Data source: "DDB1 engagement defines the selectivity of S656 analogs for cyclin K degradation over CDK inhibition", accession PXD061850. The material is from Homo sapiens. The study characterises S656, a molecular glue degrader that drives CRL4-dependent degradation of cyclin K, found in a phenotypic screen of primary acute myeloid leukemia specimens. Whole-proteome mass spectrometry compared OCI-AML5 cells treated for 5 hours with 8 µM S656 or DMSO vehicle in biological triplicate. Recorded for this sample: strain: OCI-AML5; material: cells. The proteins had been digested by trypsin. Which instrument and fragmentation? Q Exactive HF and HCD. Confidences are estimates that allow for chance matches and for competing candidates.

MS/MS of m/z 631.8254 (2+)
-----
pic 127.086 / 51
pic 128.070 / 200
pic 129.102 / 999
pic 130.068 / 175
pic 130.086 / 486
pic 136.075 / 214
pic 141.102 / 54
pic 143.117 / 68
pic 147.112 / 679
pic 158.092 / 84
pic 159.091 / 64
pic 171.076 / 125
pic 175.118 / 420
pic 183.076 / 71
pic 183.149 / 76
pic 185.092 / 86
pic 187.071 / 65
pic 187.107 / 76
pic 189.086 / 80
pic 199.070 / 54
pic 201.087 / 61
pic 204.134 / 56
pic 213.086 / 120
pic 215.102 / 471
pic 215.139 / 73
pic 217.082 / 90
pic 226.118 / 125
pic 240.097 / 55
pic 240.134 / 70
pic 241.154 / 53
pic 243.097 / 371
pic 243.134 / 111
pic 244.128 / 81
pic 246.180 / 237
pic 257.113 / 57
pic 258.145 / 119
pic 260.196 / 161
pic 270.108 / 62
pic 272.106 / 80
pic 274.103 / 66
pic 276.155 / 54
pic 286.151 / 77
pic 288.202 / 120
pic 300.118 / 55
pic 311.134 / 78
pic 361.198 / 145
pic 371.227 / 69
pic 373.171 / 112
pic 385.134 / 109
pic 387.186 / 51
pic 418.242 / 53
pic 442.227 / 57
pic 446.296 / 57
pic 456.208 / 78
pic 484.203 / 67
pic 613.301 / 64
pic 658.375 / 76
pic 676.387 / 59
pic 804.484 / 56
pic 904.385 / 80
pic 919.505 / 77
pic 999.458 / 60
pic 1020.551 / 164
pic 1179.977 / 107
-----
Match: (+26)-SETDKETSLVK
ID confidence: high
PTMs: an acetaldehyde adduct on the N-terminus
Share of listed intensity explained: 46%
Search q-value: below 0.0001
Precursor neutral mass: 1261.636 Da
Fragment annotation:
129.102  y1-H2O
147.112  y1
130.086  y1-NH3
215.102  a2
243.097  b2
246.180  y2
1020.551  y9
373.171  DKE internal
904.385  b8
919.505  y8
658.375  y6-H2O
999.458  b9-H2O
676.387  y6
446.296  y4
804.484  y7